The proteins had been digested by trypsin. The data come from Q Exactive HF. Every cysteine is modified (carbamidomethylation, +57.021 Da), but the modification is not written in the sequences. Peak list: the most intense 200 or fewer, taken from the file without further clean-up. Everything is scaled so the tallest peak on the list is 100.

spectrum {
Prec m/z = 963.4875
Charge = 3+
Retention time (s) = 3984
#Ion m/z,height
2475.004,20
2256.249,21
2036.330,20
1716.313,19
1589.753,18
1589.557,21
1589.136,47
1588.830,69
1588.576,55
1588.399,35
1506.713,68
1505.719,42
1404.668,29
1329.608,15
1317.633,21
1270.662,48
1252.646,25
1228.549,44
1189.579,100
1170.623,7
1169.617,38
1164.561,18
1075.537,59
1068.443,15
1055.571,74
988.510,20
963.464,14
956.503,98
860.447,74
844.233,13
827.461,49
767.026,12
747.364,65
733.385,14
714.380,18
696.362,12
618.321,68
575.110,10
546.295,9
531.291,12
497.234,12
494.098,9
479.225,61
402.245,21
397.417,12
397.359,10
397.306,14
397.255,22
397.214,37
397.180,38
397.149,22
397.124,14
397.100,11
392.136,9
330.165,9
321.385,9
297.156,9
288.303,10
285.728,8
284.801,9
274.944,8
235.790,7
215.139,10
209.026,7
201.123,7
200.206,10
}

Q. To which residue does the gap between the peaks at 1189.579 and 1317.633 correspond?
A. Spacing 128.054 -> glutamine (Q), residue mass 128.059.

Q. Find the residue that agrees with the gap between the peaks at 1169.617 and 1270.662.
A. Measured gap 101.045 versus residue mass 101.048: a match to threonine (T).

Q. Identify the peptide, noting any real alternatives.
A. RVDELTIEVNTLTSQNSQLESENLR - confident, 99%

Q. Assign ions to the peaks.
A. 1189.579 is y10 | 956.503 is b8 | 860.447 is y7 | 1055.571 is b9 | 618.321 is y5 | 1506.713 is y13 isotope | 747.364 is y6 | 1075.537 is y9 | 827.461 is b7 | 1270.662 is b11 | 1505.719 is y13 | 1169.617 is b10 | 1404.668 is y12 | 1252.646 is b11-H2O | 402.245 is y3 | 1317.633 is y11 | 988.510 is y8 | 714.380 is b6 | 696.362 is b6-H2O | 531.291 is y4 | 215.139 is internal LT | 330.165 is internal LES | 1170.623 is b10 isotope